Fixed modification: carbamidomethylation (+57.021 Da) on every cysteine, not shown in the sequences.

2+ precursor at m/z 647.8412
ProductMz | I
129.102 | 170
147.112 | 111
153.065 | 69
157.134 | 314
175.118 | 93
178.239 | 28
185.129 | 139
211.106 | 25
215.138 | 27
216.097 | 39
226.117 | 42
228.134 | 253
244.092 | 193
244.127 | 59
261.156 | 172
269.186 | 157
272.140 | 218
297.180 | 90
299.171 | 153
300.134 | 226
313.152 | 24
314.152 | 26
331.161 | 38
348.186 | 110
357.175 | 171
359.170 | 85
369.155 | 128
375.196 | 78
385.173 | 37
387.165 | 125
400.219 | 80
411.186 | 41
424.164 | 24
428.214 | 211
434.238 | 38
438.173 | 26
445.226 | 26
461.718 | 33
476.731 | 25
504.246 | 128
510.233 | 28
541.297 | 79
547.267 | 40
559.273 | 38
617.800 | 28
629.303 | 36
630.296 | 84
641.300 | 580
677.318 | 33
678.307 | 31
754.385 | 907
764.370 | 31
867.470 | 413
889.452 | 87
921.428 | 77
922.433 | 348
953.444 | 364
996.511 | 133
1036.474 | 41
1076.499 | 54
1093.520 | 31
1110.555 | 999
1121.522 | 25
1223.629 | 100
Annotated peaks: y(1)+ at 175.118; y(3)+ at 375.196; y(4)+ at 504.246; y(5)+ at 641.300; y(6)+ at 754.385; y(7)+ at 867.470; y(7)++ at 434.238; y(8)+ at 996.511; y(9)+ at 1110.555; y(10)+ at 1223.629; b(2)+ at 185.129; b(3)+ at 299.171; b(4)+ at 428.214; b(5)+ at 541.297; y(9)-NH3+ at 1093.520; y(9)-NH3++ at 547.267; b(4)-NH3+ at 411.186; a(2)+ at 157.134; a(4)+ at 400.219; internal-NE-CO at 216.097; internal-IN at 228.134; internal-NE at 244.092; internal-INE at 357.175
Assignment: AINEILHEAER, confident
Modified residues: none | Molecular formula: C55H91N17O19 | Precursor mass error: +0.1 ppm | Bonds covered: 9 of 10 | Taxon: Trichoplusia ni | Stretches of unproven order: A9-E10

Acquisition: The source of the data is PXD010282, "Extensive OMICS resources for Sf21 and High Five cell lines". Species listed for the study: Spodoptera frugiperda and Trichoplusia ni. Sample details: strain: High Five; material: cells; extract: tryptic peptides, high pH reversed-phase prefractionated; method: MaxQuant Andromeda peak list, HCD FTMS. The enzyme used for digestion was trypsin. These are deconvoluted peaks, so an ion of higher charge, the precursor included, can appear at its 1+ m/z.